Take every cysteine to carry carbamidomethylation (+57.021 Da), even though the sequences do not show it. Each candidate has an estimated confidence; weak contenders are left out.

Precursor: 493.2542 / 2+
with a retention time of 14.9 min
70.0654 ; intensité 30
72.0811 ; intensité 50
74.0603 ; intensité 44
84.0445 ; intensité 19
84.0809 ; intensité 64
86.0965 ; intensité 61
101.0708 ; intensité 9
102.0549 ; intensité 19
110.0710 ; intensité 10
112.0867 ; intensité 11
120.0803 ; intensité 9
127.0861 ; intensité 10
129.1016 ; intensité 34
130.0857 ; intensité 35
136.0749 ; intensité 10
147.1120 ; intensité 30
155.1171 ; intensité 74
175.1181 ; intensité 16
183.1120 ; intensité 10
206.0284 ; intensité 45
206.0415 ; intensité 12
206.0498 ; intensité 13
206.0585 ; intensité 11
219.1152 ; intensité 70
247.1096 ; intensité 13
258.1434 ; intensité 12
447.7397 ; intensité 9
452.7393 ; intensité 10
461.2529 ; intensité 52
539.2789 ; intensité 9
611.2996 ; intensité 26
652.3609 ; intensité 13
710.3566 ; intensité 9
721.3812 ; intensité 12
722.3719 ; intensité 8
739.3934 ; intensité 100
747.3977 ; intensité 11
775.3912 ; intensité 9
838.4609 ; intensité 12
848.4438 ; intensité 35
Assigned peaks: 72.08 Imm-V; 84.04 Imm-Q-NH3; 84.08 Imm-K-NH3; 86.10 Imm-L/I; 101.07 Imm-Q; 129.10 y1-H2O+; 130.09 y1-NH3+; 147.11 y1+; 183.11 b2-CH4SO+; 219.12 a2+; 247.11 b2+; 461.25 precursor-CH4SO++; 539.28 y4+; 652.36 y5+; 721.38 y6-H2O+; 722.37 y6-NH3+; 739.39 y6+; 775.39 b7-CH4SO+; 838.46 y7+
First choice: M[Oxidation]VSLLQEK, carrying a sodium ion in place of a proton (+21.982 Da) at an undetermined site
How sure: high
Observed mass: 984.494 Da

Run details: The origin of the sample is Mus musculus. Proteins were subjected to digestion with trypsin. MS/MS on Q Exactive, fragmentation by HCD.